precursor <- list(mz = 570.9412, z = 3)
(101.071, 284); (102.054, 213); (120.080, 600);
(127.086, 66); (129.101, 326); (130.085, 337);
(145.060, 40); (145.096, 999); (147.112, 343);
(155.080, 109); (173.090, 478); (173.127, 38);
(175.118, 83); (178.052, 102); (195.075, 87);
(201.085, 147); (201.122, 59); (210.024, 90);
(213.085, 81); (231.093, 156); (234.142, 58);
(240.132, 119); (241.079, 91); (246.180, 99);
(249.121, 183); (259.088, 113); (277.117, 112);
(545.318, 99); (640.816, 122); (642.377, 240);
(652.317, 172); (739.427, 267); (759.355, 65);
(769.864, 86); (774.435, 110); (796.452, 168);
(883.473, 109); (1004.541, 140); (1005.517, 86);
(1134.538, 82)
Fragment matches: y1 +K (147.11), y2 +V (246.18), y7 (774.44), y11^2 (640.82), y13^2 +EE (769.86), b2 +TA (173.09), y1-18 (129.10), y1-17 (130.09), b2-18 (155.08), a2 (145.10), internal AE (201.09), internal EE-18 (241.08), internal EF-28 (249.12), internal EE (259.09), internal EF (277.12), Imm-E (102.05), Imm-F (120.08)
Best candidate: TAEEFETETREAAVK (90%)
Mass error: -5.3 ppm | Share of listed intensity explained: 62% | Cleavages seen: 5 of 14 | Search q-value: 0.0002 | From protein: Trigger factor (tig, Q9F314) | Location: 336-350 | Organism: Streptomyces coelicolor | Precursor neutral mass: 1709.802 Da | Stretches of unproven order: T1-A2, F5-E8, T9-A13

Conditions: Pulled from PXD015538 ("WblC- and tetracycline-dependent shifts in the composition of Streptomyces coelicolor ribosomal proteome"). The sample material stems from Streptomyces coelicolor A3(2). Conditions of this sample: strain: A3(2); material: 70S ribosome fraction; genotype: wild type; treatment: untreated. The peptides result from digestion with trypsin. The instrument was Q Exactive, and the fragmentation method was HCD.